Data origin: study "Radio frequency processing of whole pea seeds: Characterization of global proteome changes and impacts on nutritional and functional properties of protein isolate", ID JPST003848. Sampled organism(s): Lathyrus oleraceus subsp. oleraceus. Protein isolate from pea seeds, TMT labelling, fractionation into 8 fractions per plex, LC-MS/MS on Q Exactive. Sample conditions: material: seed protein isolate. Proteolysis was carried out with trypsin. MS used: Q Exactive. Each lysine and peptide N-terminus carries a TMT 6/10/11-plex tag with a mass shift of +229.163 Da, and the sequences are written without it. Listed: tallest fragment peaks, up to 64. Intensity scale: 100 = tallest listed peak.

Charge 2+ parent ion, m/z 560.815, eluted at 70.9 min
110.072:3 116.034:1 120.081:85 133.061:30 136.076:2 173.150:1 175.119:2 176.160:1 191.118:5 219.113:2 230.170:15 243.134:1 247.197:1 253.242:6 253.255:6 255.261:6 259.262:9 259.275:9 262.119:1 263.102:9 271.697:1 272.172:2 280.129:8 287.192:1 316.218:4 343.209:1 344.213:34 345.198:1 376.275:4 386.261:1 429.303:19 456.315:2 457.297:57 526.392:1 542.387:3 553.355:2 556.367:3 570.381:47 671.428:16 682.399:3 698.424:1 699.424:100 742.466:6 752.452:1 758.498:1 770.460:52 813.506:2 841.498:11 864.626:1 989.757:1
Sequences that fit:
1. NILEAAFN, high
Mods: only the fixed ones
Elemental formula: C48[13C]4H82N11[15N]O15
Matched intensity: 88%
Backbone bonds with an ion: 7 of 7
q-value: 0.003
Neutral mass: 1119.615 Da
Peptide ends: one end was not made by the enzyme
Assignments:
110.072:3(unknown) 116.034:1(y1-NH3) 120.081:85(immonium F) 133.061:30(y1) 136.076:2(unknown) 173.150:1(unknown) 175.119:2(unknown) 176.160:1(unknown) 191.118:5(int AF-CO) 219.113:2(int AF) 230.170:15(intact tag) 243.134:1(int LE) 247.197:1(unknown) 253.242:6(unknown) 253.255:6(unknown) 255.261:6(unknown) 259.262:9(unknown) 259.275:9(unknown) 262.119:1(y2-H2O) 263.102:9(y2-NH3) 271.697:1(unknown) 272.172:2(unknown) 280.129:8(y2) 287.192:1(unknown) 316.218:4(a1) 343.209:1(unknown) 344.213:34(b1) 345.198:1(unknown) 376.275:4(unknown) 386.261:1(unknown) 429.303:19(a2) 456.315:2(unknown) 457.297:57(b2) 526.392:1(unknown) 542.387:3(a3) 553.355:2(b3-NH3) 556.367:3(unknown) 570.381:47(b3) 671.428:16(a4) 682.399:3(b4-NH3) 698.424:1(unknown) 699.424:100(b4) 742.466:6(a5) 752.452:1(b5-H2O) 758.498:1(unknown) 770.460:52(b5) 813.506:2(a6) 841.498:11(b6) 864.626:1(unknown) 989.757:1(unknown)